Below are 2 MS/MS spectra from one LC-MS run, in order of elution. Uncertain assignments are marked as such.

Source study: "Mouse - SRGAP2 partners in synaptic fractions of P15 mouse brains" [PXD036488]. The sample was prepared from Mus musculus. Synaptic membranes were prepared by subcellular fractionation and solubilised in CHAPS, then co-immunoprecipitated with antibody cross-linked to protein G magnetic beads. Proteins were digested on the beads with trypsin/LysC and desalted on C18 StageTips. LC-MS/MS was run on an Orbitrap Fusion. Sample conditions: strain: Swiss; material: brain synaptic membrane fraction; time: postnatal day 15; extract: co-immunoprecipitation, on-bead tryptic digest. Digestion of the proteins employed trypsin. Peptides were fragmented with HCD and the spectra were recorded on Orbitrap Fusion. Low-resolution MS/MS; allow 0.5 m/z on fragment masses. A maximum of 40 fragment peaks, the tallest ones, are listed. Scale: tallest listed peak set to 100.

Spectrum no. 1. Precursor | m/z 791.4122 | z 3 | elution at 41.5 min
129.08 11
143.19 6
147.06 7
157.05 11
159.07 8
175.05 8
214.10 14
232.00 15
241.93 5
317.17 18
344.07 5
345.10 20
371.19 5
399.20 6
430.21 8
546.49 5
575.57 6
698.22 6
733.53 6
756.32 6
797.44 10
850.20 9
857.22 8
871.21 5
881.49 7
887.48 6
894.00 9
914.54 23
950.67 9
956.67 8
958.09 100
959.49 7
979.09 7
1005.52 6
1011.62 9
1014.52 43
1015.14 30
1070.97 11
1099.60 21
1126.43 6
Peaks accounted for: 850.20 (y14^2) | 914.54 (y15^2 +E) | 958.09 (y16^2 +S) | 1014.52 (y17^2 +I) | 1070.97 (y18^2 +L) | 1099.60 (y19^2 +G) | 733.53 (y19^3) | 175.05 (b2 +SS) | 232.00 (b3 +G) | 345.10 (b4 +L) | 129.08 (y1-H2O) | 756.32 (y6-H2O) | 1005.52 (y17-H2O^2) | 157.05 (b2-H2O) | 214.10 (b3-H2O) | 317.17 (a4) | 430.21 (a5)
Peptide: SSGLISELPSEEGRRLEHFTK 90%
PTMs: none
Bonds covered: 6 of 20
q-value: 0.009
Species: Mus musculus
Order not shown by the fragments: L8-K21

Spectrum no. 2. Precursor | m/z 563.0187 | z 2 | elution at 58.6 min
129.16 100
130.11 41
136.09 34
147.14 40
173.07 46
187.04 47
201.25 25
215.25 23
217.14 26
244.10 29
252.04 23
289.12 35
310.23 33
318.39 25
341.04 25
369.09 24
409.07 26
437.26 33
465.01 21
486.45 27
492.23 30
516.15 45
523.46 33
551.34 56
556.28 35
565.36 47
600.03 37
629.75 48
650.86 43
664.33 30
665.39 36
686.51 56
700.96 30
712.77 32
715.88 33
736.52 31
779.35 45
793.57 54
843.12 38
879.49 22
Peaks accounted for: nothing assigned
Peptide: no peptide assigned